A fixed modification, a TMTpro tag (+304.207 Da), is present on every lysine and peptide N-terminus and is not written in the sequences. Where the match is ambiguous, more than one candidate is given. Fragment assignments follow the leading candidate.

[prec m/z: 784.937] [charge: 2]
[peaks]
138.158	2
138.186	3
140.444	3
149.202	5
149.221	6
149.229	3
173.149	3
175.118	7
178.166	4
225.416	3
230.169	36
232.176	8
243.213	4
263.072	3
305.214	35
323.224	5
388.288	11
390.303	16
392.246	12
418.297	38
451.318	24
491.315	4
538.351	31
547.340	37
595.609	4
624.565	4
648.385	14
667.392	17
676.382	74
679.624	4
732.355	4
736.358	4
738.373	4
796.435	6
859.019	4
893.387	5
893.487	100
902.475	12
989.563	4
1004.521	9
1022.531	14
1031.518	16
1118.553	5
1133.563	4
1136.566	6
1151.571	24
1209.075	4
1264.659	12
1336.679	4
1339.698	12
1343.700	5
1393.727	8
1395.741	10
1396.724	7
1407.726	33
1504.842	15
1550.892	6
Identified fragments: 451.318: y1 +K | 538.351: y2 +S | 667.392: y3 +E | 796.435: y4 +E | 893.487: y5 +P | 1022.531: y6 +E | 1151.571: y7 +E | 418.297: b1 +L | 547.340: b2 +E | 676.382: b3 +E | 902.475: b5 +PE | 1031.518: b6 +E | 1118.553: b7 +S | 1004.521: y6-H2O | 1133.563: y7-H2O | 390.303: a1 | 648.385: a3 | 305.214: cleaved tag
Peptide: LEEPEESK
Probability: 99%
Formula: C56[13C]14H115N11[15N]4O24 | Monoisotopic mass: 1567.8590 Da | Share of listed intensity explained: 63% | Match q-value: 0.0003 | Neutral mass: 1567.859 Da

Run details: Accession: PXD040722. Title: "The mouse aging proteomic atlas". Source organism: Mus musculus. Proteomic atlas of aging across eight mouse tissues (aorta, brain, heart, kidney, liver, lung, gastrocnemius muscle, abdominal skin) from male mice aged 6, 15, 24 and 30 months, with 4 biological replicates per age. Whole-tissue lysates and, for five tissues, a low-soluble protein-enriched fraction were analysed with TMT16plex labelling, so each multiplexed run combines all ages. Recorded for this sample: strain: C57BL/6J; genotype: wild type; mixed in run: ages 6, 15, 24 and 30 months. Digestion: trypsin. Which instrument? Orbitrap Fusion Lumos.